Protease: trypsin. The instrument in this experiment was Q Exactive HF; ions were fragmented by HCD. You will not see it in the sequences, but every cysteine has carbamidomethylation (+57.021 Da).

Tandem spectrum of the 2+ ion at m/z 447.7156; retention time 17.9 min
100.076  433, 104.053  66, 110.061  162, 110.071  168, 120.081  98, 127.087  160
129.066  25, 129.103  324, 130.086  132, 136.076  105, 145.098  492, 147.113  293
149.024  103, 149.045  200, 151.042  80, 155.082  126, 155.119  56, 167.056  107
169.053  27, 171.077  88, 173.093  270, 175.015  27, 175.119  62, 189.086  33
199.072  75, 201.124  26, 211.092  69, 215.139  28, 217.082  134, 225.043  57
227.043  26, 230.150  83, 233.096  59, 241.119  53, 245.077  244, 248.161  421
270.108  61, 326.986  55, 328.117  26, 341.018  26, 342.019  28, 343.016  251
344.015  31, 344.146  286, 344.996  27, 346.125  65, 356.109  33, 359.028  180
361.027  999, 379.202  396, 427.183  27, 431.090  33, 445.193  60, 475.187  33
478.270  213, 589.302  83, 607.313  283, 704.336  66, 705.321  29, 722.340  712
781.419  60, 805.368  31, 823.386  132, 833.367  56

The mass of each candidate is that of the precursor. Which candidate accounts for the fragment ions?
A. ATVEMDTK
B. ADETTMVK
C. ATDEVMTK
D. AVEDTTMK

C fits best.

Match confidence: 99%
Fragment assignments:
mz,ion
104.053,immonium M
129.103,y1-H2O
130.086,y1-NH3
145.098,a2
147.113,y1
155.082,b2-H2O
173.093,b2
189.086,TD-CO internal
199.072,TD-H2O internal
217.082,TD internal
230.150,y2-H2O
233.096,MT internal
245.077,DE internal
248.161,y2
270.108,b3-H2O
344.146,DEV internal
346.125,TDE internal
379.202,y3
445.193,TDEV internal
475.187,DEVM internal
478.270,y4
589.302,y5-H2O
607.313,y5
704.336,y6-H2O
722.340,y6
823.386,y7